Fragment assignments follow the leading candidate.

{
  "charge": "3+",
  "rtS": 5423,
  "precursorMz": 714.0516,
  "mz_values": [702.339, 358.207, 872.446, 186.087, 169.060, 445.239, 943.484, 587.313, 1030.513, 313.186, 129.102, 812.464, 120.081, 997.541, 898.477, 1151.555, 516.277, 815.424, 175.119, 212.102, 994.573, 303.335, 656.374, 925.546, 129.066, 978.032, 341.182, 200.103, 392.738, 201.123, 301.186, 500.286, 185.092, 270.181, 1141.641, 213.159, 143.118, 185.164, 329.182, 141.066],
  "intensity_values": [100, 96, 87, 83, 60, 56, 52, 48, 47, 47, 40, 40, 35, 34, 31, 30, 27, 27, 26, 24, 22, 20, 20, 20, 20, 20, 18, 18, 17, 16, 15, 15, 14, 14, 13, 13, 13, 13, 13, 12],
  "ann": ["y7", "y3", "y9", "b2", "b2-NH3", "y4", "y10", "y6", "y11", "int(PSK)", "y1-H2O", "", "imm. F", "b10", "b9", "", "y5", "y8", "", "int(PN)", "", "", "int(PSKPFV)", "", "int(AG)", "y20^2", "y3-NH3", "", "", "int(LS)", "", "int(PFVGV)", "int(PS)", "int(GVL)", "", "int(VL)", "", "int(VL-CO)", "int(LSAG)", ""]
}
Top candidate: GQPSKPFVGVLSAGIN[Deamidated]AASPNK [99%]
Modified residues: deamidation on N16
Precursor mass error: +0.3 ppm
Measured neutral mass: 2139.133 Da

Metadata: Proteolysis: trypsin. Instrument | Q Exactive HF.